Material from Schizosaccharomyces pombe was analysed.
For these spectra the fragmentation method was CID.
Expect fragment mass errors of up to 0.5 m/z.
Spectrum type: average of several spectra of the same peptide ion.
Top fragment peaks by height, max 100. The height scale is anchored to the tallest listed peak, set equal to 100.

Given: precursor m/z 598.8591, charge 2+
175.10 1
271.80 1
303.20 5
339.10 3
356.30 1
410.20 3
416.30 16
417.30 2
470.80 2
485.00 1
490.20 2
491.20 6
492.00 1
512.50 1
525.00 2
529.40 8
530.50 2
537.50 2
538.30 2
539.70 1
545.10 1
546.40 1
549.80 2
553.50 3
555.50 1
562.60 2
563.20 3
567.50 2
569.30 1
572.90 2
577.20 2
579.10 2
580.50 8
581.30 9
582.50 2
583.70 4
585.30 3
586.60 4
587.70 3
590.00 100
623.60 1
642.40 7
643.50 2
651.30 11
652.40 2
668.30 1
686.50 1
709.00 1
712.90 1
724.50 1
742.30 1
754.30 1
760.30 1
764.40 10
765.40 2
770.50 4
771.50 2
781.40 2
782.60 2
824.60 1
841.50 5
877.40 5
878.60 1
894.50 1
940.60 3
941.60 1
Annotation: 303.20 (y2+); 339.10 (b3-NH3+); 410.20 (b4-NH3+); 416.30 (y3+); 417.30 (y3+ isotope); 529.40 (y4+); 530.50 (y4+ isotope); 538.30 (b5-NH3+); 590.00 (parent-H2O++); 642.40 (y5+); 643.50 (y5+ isotope); 651.30 (b6-NH3+); 652.40 (b6-NH3+ isotope); 764.40 (b7-NH3+); 765.40 (b7-NH3+ isotope); 770.50 (y6+); 771.50 (y6+ isotope); 841.50 (y7+); 940.60 (y8+); 941.60 (y8+ isotope)
Leading candidate: QQVAQLIIQR
Assignment confidence: 99%
Other contenders: none found
PTMs: none
Formula: C52H93N17O15
Share of listed intensity explained: 65%
Cleavages seen: 7 of 9
Protein: Protein sgm1 (sgm1, Q9Y7Y1)
Location: 461-470
Stretches of unproven order: Q9-R10